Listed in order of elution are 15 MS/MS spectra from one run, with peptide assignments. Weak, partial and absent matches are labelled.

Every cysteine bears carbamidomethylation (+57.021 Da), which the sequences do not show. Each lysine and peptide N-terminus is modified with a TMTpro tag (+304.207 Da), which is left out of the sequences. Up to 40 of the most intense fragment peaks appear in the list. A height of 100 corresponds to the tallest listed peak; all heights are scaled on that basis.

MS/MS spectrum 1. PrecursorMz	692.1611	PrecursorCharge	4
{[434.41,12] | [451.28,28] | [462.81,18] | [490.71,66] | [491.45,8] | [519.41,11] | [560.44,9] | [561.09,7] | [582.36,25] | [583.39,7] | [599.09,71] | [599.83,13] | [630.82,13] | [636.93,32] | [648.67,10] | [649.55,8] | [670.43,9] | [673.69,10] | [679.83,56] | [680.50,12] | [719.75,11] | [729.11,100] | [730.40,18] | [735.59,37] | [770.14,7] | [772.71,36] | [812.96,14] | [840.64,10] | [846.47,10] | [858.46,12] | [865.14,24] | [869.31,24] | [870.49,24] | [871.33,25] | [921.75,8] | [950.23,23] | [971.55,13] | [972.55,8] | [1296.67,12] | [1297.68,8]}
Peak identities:
y1: 451.28
y2: 582.36
y4: 858.46
y5: 971.55
y8: 1296.67
y8^2: 648.67
y9^2: 865.14
y10^2: 921.75
y11^2: 950.23
b5: 730.40
b6^2: 434.41
b7^2: 462.81
b8^2: 519.41
b9^2: 735.59
b9^3: 490.71
b11^2: 840.64
b12^3: 599.09
b13^3: 636.93
b15^3: 729.11
b16^3: 772.71
b14^3 or y12^3: 679.83
y2 iso1: 583.39
y5 iso1: 972.55
y8 iso1: 1297.68
Likeliest peptide: IAPSGHGLKPLDIEFMK
Assignment confidence: near certain
Not ruled out: none found
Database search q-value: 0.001; Protein match: Septin-7 (SEPTIN7, Q16181); Position in protein: 165-181; Organism: Homo sapiens; Residues whose order the peaks leave open: I1-G5, P10-L11, E14-F15

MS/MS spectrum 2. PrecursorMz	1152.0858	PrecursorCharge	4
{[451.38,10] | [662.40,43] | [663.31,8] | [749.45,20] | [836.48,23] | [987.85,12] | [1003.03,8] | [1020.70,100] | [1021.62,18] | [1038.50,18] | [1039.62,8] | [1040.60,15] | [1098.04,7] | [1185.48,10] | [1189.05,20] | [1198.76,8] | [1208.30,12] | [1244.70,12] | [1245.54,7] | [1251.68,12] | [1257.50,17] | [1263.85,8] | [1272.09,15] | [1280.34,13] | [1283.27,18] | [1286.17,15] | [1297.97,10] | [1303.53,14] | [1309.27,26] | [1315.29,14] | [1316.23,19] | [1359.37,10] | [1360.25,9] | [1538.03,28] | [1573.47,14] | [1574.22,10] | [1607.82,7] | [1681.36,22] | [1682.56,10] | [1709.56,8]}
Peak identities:
y1: 451.38
y3: 662.40
y4: 749.45
y5: 836.48
y7: 1040.60
y9: 1244.70
y24^2: 1283.27
b13: 1607.82
b14^2: 1020.70
b18^2: 1198.76
b19^2: 1272.09
b21^2: 1359.37
b26^2: 1538.03
b27^2: 1573.47
b30^2: 1709.56
y3 iso1: 663.31
y9 iso1: 1245.54
Likeliest peptide: TFGGFASSSFGEQKPTGTFSSGGGSVASQGFGFSSPNK with an M+1 precursor
Assignment confidence: very likely
Not ruled out: none found
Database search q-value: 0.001; Protein match: Nuclear pore complex protein Nup214 (NUP214, P35658); Position in protein: 1929-1966; Organism: Homo sapiens; Residues whose order the peaks leave open: T1-Q13, P15-T18, G22-V26, S28-Q29, G32-F33, P36-N37

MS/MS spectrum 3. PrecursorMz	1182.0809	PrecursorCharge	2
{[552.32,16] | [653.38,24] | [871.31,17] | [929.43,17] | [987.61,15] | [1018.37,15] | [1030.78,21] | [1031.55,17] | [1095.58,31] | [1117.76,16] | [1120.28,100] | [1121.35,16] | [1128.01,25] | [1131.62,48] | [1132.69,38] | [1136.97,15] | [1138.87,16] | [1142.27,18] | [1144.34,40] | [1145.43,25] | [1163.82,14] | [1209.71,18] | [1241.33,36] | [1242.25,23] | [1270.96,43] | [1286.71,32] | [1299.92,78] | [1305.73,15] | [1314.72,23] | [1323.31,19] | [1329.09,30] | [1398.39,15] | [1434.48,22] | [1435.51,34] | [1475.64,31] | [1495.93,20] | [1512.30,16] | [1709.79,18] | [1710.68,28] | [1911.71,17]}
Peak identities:
y2: 552.32
y3: 653.38
y5: 929.43
b4: 871.31
b10: 1709.79
b12: 1911.71
y8-NH3: 1314.72
Likeliest peptide: FCMQCWSEYLTTK with an M+1 precursor
Assignment confidence: near certain
Not ruled out: none found
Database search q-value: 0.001; Protein match: E3 ubiquitin-protein ligase ARIH1 (ARIH1, Q9Y4X5); Position in protein: 207-219; Organism: Homo sapiens; Residues whose order the peaks leave open: F1-Q4, C5-E8, Y9-L10

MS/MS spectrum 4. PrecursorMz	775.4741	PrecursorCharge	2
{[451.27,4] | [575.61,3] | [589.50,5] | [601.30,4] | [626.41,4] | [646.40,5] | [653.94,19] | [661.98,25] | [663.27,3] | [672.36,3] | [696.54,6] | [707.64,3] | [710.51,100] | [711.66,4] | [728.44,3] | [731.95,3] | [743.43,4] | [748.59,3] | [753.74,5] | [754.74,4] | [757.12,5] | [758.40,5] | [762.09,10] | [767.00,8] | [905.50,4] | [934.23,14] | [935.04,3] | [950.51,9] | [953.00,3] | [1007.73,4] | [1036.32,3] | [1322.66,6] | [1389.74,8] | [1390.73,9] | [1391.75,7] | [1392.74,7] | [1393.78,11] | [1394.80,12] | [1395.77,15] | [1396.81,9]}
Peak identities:
y6: 743.43
Likeliest peptide: GANFLTQILLR
Assignment confidence: toss-up
Not ruled out: RPSPNRSK [long shot]

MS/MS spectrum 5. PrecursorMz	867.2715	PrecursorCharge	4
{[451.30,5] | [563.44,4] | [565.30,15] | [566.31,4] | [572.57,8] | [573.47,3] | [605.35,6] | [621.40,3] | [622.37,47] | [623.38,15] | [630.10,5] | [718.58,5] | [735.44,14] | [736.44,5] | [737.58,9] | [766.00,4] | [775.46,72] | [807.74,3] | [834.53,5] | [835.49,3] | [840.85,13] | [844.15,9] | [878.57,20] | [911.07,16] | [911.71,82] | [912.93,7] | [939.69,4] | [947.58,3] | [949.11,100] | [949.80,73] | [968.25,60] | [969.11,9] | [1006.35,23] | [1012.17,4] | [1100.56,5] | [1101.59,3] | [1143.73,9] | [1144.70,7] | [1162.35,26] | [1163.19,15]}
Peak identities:
y1: 451.30
y2: 565.30
y3: 622.37
y4: 735.44
y5: 834.53
y6: 947.58
y8: 1143.73
y8^2: 572.57
b9^2: 844.15
b14^3: 737.58
b15^2: 1162.35
b15^3: 775.46
b17^3: 840.85
b20^3: 949.11
b21^3: 968.25
y3-NH3: 605.35
y2 iso1: 566.31
y3 iso1: 623.38
y4 iso1: 736.44
y8 iso1: 1144.70
Likeliest peptide: N[Deamidated]ELHNLLDKPQLQGIPVLVLGNK
Assignment confidence: toss-up
Not ruled out: NELHN[Deamidated]LLDKPQLQGIPVLVLGNK [long shot]; NELHNLLDKPQLQ[Deamidated]GIPVLVLGNK [long shot]

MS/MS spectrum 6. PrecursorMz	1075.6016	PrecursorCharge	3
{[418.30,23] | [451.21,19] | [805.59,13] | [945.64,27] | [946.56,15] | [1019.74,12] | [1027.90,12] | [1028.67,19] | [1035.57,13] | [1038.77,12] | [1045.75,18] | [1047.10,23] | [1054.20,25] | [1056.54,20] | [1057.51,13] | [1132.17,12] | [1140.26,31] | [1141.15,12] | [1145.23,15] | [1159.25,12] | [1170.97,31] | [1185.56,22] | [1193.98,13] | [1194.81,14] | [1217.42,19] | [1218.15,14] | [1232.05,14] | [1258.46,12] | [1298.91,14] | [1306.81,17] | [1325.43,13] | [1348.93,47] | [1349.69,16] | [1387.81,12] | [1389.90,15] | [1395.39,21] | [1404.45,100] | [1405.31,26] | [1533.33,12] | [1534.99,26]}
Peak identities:
y1: 451.21
y8: 1170.97
y17^2: 1035.57
y19^2: 1140.26
y24^2: 1404.45
b1: 418.30
b6: 945.64
b17^2: 1027.90
b20^2: 1193.98
b21^2: 1258.46
b24^2: 1387.81
y24-H2O^2: 1395.39
b9-H2O: 1194.81
b6 iso1: 946.56
Likeliest peptide: IPIGFIPLGETSSLSHTLFAESGN[Deamidated]K
Assignment confidence: toss-up
Not ruled out: IPIGFIPLGETSSLSHTLFAESGNK with an M+1 precursor [long shot]
Protein match: Acylglycerol kinase, mitochondrial (AGK, Q53H12); Position in protein: 147-171; Organism: Homo sapiens

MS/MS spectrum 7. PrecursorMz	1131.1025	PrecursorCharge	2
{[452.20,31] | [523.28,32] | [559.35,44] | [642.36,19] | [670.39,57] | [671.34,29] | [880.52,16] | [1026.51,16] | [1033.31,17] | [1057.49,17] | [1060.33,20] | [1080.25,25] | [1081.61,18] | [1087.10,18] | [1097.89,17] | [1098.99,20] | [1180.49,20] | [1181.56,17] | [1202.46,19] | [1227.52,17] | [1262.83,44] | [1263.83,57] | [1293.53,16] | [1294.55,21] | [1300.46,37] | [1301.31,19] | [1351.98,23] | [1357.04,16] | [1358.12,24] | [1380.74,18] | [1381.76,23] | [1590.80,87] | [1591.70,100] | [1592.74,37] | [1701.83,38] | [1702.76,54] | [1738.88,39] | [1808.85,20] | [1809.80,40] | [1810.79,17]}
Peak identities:
y5: 559.35
y10: 1033.31
y11: 1180.49
y12: 1293.53
y13: 1380.74
y15: 1590.80
y17: 1808.85
b1: 452.20
b2: 523.28
b3: 670.39
b5: 880.52
b8: 1227.52
b13: 1701.83
a3: 642.36
b3 iso1: 671.34
y11 iso1: 1181.56
y15 iso1: 1591.70
Likeliest peptide: FAFPLSLFQGSSDGVEVR with an M+1 precursor
Assignment confidence: very likely
Not ruled out: none found
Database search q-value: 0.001; Protein match: Translation initiation factor eIF2B subunit epsilon (EIF2B5, Q13144); Position in protein: 224-241; Organism: Homo sapiens; Residues whose order the peaks leave open: P4-L5, Q9-D13, G14-R18

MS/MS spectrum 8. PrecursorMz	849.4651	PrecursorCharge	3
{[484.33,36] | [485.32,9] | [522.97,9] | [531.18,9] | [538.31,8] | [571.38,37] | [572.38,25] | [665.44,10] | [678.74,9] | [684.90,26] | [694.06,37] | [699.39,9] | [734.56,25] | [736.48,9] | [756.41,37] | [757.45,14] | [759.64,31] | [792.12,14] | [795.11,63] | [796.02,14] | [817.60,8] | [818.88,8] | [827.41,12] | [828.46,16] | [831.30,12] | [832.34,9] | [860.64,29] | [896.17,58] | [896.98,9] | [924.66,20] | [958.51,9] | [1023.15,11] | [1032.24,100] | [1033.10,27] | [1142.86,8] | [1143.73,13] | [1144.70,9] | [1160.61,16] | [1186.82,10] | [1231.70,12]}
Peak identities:
y4: 484.33
y5: 571.38
y6: 699.39
y7: 756.41
y8: 827.41
y9: 958.51
y11: 1160.61
b10: 1143.73
b12^2: 665.44
b13^2: 694.06
b14^2: 759.64
b15^2: 795.11
b16^2: 860.64
b17^2: 896.17
b18^2: 924.66
b20^2: 1032.24
b23^2: 1186.82
b13-H2O^2: 684.90
b20-H2O^2: 1023.15
y4 iso1: 485.32
y7 iso1: 757.45
b10 iso1: 1144.70
Likeliest peptide: LALAASAAAVDAGMAMAGQSPVLR
Assignment confidence: very likely
Not ruled out: none found
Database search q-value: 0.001; Protein match: Polypyrimidine tract-binding protein 1 (PTBP1, P26599); Position in protein: 162-185; Organism: Homo sapiens; Residues whose order the peaks leave open: L1-V10, D11-A12, P21-L23

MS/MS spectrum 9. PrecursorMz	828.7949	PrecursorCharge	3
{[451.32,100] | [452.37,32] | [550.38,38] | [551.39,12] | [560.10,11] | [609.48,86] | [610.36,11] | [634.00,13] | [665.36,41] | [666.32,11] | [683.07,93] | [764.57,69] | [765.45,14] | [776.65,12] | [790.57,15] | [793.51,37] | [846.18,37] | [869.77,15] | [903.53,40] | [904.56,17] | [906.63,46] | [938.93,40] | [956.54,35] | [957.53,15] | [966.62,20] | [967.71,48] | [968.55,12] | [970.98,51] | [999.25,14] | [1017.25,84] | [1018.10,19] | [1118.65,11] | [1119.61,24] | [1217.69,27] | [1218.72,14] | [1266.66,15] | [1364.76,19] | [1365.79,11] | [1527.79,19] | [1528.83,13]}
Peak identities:
y1: 451.32
y2: 550.38
y3: 665.36
y4: 793.51
y5: 956.54
y6: 1119.61
y7: 1266.66
y7^2: 634.00
b5: 790.57
b6: 903.53
b8: 1118.65
b8^2: 560.10
b9: 1217.69
b9^2: 609.48
b10: 1364.76
b10^2: 683.07
b11: 1527.79
b11^2: 764.57
b12^2: 846.18
b14^2: 967.71
b15^2: 1017.25
y1 iso1: 452.37
y2 iso1: 551.39
y3 iso1: 666.32
b6 iso1: 904.56
y5 iso1: 957.53
b9 iso1: 1218.72
b11 iso1: 1528.83
Likeliest peptide: N[Deamidated]GLSLISQVFYYQDVK with an M+1 precursor
Assignment confidence: very likely
Not ruled out: none found
Protein match: E3 ubiquitin-protein ligase UBR1 (UBR1, Q8IWV7); Position in protein: 667-682; Organism: Homo sapiens; Residues whose order the peaks leave open: N1-L5, S7-Q8

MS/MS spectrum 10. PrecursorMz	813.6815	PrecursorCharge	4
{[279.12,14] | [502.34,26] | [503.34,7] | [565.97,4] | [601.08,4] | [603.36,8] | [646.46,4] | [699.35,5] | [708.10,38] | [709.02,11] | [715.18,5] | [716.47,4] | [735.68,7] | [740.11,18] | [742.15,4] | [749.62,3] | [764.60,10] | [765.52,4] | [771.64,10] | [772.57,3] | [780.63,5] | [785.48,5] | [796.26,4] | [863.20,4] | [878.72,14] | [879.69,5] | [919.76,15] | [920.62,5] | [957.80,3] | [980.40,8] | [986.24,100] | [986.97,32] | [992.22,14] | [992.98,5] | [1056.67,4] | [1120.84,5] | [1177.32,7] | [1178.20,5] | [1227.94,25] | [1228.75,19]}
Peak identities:
y2: 279.12
y13^2: 863.20
y14^2: 919.76
b10^2: 708.10
b11^2: 764.60
b13^2: 878.72
b16^2: 1056.67
b18^2: 1120.84
b19^2: 1177.32
b20^2: 1227.94
Likeliest peptide: MFMSELSGNIIDICPVGALTSKPY
Assignment confidence: toss-up
Not ruled out: none found

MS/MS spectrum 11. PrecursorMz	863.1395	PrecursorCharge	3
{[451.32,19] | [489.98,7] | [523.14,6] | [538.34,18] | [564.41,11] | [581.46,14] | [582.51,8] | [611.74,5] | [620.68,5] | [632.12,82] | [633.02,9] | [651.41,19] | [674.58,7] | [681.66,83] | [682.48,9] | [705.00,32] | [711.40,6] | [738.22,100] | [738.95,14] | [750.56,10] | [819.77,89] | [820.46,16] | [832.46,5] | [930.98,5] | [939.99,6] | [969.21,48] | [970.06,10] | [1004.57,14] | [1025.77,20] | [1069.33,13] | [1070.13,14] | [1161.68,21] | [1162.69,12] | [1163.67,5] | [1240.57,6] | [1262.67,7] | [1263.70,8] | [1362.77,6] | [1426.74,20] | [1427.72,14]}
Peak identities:
y1: 451.32
y2: 538.34
y3: 651.41
y4: 750.56
y7: 1161.68
y7^2: 581.46
y8^2: 674.58
b9: 1240.57
b9^2: 620.68
b10: 1426.74
b14^2: 969.21
b15^2: 1025.77
b16^2: 1069.33
b9-H2O^2: 611.74
b10-H2O^2: 705.00
y7 iso1: 1162.69
b10 iso1: 1427.72
Likeliest peptide: N[Deamidated]SLFGSVETWPWQVLSK
Assignment confidence: likely
Not ruled out: none found

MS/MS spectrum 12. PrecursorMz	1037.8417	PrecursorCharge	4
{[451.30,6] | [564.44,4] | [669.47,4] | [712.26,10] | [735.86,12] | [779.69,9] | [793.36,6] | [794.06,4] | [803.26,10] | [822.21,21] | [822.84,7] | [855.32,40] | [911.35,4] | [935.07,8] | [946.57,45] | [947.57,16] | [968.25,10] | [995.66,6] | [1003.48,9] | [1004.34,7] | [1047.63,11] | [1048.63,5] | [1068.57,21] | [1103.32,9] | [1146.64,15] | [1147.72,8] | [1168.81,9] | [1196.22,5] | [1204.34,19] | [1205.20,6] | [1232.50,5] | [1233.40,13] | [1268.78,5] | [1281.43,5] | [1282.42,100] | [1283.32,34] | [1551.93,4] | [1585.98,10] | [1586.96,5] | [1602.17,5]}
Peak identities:
y1: 451.30
y2: 564.44
y6: 946.57
y7: 1047.63
y8: 1146.64
y13: 1585.98
y13^2: 793.36
b14^2: 855.32
b16^2: 968.25
b17^2: 1003.48
b20^2: 1103.32
b21^2: 1168.81
b22^2: 1204.34
b23^2: 1232.50
b24^2: 1282.42
b31^2: 1602.17
y6 iso1: 947.57
y7 iso1: 1048.63
y8 iso1: 1147.72
y13 iso1: 1586.96
Likeliest peptide: LLLADEN[Deamidated]GHVGGLNLLAAGAMAGVPAASLVTPADVIK
Assignment confidence: likely
Not ruled out: LLLADENGHVGGLN[Deamidated]LLAAGAMAGVPAASLVTPADVIK [long shot]
Protein match: Electrogenic aspartate/glutamate antiporter SLC25A12, mitochondrial (SLC25A12, O75746); Position in protein: 507-543; Organism: Homo sapiens

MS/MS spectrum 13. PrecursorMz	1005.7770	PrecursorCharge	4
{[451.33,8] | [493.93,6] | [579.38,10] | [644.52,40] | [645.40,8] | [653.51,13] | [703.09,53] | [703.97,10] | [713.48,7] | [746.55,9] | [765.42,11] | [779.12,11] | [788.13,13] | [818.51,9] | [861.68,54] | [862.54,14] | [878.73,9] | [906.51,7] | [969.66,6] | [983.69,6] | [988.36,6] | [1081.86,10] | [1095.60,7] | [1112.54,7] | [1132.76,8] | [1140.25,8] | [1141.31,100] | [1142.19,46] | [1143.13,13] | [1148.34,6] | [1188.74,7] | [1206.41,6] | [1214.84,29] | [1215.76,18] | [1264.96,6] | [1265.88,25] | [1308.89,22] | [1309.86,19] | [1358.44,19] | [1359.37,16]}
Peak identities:
y1: 451.33
y2: 579.38
y3: 765.42
y4: 878.73
y6: 1095.60
y17^2: 1141.31
y18^2: 1214.84
y20^2: 1308.89
y21^2: 1358.44
b4: 818.51
b9^2: 653.51
b10^2: 703.09
b11^2: 746.55
b8-H2O: 1188.74
b15-H2O^2: 983.69
y4-NH3 or b13-H2O^2: 861.68
Likeliest peptide: IWDVSVN[Deamidated]SVVSTFPM[Oxidation]GSTVLDQQLGCLWQK
Assignment confidence: very likely
Not ruled out: none found
Protein match: WD repeat-containing protein 1 (WDR1, O75083); Position in protein: 260-289; Organism: Homo sapiens; Residues whose order the peaks leave open: I1-V4, S5-V9, P14-L24, G25-C26

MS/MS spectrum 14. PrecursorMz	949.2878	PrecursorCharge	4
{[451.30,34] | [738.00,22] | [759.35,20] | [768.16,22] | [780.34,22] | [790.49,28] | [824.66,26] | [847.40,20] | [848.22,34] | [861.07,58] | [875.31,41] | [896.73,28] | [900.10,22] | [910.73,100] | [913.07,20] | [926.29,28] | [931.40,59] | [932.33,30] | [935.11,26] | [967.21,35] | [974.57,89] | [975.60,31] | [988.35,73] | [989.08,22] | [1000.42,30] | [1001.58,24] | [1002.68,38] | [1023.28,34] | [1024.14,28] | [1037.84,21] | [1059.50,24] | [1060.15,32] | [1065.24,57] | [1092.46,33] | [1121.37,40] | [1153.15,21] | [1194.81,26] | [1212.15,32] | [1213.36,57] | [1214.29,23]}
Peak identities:
y1: 451.30
y4: 790.49
y6: 974.57
y8^2: 768.16
y9^2: 824.66
y10^2: 875.31
y12^2: 988.35
y13^2: 1037.84
y14^3: 738.00
b4: 780.34
b6: 1000.42
b12^2: 861.07
b13^2: 910.73
b14^2: 967.21
b15^2: 1023.28
b18^2: 1194.81
y6 iso1: 975.60
b6 iso1: 1001.58
Likeliest peptide: ECAN[Deamidated]GYLELLDHVLLTLQKPSPELK
Assignment confidence: very likely
Not ruled out: none found
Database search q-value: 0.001; Protein match: Talin-1 (TLN1, Q9Y490); Position in protein: 2242-2266; Organism: Homo sapiens; Residues whose order the peaks leave open: E1-N4, G5-Y6, L7-D11, P20-S21, P22-L24

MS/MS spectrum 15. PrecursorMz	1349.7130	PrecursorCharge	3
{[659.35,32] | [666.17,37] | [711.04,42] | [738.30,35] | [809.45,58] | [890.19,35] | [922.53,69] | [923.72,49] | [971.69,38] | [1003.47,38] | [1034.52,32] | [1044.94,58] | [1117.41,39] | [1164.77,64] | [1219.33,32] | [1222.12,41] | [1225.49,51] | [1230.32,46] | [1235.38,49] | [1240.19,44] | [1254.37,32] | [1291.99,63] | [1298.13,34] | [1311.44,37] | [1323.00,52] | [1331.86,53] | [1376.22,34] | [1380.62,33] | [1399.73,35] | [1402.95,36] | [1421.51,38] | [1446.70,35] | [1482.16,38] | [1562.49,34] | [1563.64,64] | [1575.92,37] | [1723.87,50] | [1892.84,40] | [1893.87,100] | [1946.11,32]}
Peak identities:
y3: 659.35
y6: 1003.47
y9: 1331.86
y10: 1446.70
y11: 1575.92
y14: 1892.84
b4: 738.30
b5: 809.45
b6: 922.53
b16^2: 971.69
b24-H2O^2: 1399.73
b6 iso1: 923.72
Likeliest peptide: FQSAAIGALQEASEAYLVGLFEDTNLCAIHAK with an M+1 precursor
Assignment confidence: very likely
Not ruled out: none found
Protein match: Histone H3.3 (H3-3A, P84243); Position in protein: 85-116; Organism: Homo sapiens; Residues whose order the peaks leave open: F1-A4, G7-Y16, L17-V18, G19-F21, T24-L26, C27-I29, H30-K32

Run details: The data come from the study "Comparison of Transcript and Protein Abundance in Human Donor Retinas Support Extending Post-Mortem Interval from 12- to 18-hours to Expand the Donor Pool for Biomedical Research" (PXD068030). Species of origin: Homo sapiens. Conditions of this sample: material: retina (macular punch inferior to fovea); mixed in multiplex: post-mortem interval 12 h and 18 h, 7 donors; fraction: high pH fraction 35% acetonitrile. The protease here was trypsin. Which instrument and fragmentation? Orbitrap Eclipse and CID. Expect fragment mass errors of up to 0.5 m/z.